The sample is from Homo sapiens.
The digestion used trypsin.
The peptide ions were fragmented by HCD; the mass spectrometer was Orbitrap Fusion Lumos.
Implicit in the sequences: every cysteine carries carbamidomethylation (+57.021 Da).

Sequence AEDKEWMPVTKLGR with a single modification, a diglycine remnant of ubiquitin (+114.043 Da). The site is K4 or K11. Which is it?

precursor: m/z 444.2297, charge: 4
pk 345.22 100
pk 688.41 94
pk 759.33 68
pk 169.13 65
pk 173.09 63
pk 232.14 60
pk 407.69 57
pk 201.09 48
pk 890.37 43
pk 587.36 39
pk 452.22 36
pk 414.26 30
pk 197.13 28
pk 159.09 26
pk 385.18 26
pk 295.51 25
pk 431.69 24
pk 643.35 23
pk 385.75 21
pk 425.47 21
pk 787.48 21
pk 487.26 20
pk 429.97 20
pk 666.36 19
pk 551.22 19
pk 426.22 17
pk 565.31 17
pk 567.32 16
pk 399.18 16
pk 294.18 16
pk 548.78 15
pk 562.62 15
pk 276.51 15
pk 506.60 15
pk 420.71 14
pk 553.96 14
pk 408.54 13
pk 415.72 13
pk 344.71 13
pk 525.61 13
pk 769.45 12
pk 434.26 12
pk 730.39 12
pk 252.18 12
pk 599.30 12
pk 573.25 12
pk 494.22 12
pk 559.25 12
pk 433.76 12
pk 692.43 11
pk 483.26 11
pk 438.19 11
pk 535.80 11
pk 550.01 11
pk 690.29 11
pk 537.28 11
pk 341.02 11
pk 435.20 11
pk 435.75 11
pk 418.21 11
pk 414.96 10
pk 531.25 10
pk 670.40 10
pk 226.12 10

The modification resides on K11; written in full, AEDKEWMPVTK(+114.04)LGR. For y5 at 688.41, b6 at 759.33 and b7 at 890.37, K11 gives a match and placement on K4 gives none.

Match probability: 99%
Assigned peaks:
345.22,y3
688.41,y5
759.33,b6
169.13,int PV-CO
173.09,a2
232.14,y2
201.09,b2
890.37,b7
587.36,y4
197.13,int PV
159.09,imm W
295.51,y7^3
787.48,y6
294.18,y4^2
344.71,y5^2
434.26,y7-H2O^2 13C
573.25,b5
494.22,b8^2
559.25,int DKEW
433.76,y7-H2O^2
670.40,y5-H2O
Probably mixed in: HYYSITINYR [z=3] - y3 452.22, b4 551.22, y4 565.31, y5 666.36